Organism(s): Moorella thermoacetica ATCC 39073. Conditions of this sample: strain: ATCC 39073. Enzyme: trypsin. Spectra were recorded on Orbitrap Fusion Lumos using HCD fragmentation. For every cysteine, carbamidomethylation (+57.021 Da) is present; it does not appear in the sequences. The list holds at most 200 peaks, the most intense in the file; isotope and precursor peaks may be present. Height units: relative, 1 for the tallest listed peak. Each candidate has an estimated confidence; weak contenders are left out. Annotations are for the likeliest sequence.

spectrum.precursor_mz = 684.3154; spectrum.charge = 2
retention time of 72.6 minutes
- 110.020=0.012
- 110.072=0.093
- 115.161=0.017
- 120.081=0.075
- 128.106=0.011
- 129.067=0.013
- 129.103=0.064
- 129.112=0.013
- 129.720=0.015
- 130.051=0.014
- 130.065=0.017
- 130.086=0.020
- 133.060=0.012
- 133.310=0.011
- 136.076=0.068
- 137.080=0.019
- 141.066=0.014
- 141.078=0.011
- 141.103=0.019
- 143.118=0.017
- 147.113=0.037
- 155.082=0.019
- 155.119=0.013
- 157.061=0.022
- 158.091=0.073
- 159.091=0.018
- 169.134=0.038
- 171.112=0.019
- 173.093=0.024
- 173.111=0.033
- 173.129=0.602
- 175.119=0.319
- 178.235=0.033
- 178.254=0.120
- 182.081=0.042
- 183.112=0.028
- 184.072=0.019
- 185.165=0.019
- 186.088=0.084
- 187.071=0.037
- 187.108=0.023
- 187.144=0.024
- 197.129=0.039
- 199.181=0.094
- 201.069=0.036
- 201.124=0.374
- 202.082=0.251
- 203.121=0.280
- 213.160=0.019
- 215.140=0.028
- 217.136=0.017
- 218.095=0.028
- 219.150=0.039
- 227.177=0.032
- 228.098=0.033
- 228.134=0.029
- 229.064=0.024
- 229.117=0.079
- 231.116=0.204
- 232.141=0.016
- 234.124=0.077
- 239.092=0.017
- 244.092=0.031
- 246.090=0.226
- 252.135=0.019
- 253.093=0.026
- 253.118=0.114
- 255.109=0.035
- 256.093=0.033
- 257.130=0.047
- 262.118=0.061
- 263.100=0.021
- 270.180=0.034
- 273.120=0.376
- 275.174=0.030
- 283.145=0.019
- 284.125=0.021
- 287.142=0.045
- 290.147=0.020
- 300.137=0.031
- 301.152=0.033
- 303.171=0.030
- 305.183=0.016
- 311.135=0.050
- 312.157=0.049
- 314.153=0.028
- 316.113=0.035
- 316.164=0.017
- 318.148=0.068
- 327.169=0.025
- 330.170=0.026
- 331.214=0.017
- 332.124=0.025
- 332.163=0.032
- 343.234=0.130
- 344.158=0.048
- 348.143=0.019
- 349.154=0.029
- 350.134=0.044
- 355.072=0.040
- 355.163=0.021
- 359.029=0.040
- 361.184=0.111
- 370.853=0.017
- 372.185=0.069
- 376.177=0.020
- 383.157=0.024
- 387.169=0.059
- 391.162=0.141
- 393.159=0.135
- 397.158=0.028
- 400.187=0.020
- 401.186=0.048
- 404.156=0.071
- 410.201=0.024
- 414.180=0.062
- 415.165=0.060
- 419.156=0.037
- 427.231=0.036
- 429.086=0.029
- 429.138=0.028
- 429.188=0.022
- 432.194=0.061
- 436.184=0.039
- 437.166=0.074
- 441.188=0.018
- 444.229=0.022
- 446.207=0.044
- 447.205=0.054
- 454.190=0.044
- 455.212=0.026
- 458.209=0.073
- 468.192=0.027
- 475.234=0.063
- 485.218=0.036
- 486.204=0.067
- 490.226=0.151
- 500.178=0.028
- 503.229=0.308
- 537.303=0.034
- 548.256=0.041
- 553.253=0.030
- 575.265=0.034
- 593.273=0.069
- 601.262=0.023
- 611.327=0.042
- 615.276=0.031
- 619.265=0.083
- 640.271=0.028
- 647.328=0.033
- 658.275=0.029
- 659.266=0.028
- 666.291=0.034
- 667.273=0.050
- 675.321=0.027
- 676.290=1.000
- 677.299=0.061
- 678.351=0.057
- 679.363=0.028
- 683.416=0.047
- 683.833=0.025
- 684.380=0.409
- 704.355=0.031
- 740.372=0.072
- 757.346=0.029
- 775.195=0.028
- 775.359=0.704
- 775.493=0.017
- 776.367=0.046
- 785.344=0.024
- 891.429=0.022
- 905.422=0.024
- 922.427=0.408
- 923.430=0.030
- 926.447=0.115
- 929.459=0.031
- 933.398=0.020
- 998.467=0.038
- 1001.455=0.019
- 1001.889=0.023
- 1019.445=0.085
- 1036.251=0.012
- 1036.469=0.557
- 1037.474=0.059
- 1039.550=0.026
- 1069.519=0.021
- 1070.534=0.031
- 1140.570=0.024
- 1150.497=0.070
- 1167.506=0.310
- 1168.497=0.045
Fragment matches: [(175.119, "y1+"), (290.147, "y2+"), (361.184, "y3+"), (490.226, "y4+"), (619.265, "y5+"), (676.290, "y6+"), (775.359, "y7+"), (922.427, "y8+"), (1036.469, "y9+"), (1167.506, "y10+"), (201.124, "b2+"), (332.163, "b3+"), (446.207, "b4+"), (593.273, "b5+"), (158.091, "y1-NH3+"), (273.120, "y2-NH3+"), (344.158, "y3-NH3+"), (601.262, "y5-H2O+"), (658.275, "y6-H2O+"), (659.266, "y6-NH3+"), (757.346, "y7-H2O+"), (1019.445, "y9-NH3+"), (183.112, "b2-H2O+"), (314.153, "b3-H2O+"), (575.265, "b5-H2O+"), (173.129, "a2+"), (187.071, "internal GE"), (218.095, "internal MN-CO"), (234.124, "internal NF-CO"), (246.090, "internal MN"), (262.118, "internal NF"), (316.113, "internal GEE"), (393.159, "internal MNF"), (120.081, "imm. F"), (129.112, "imm. R"), (677.299, "y6+ 13C"), (776.367, "y7+ 13C"), (923.430, "y8+ 13C"), (1037.474, "y9+ 13C")]
Peptide call: SLMNFVGEEADR
Certainty: firm
PTMs: none; Precursor mass error: -1.8 ppm; Cleavages seen: 10 of 11; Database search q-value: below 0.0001; Neutral mass: 1366.616 Da; Order taken from the database: S1-L2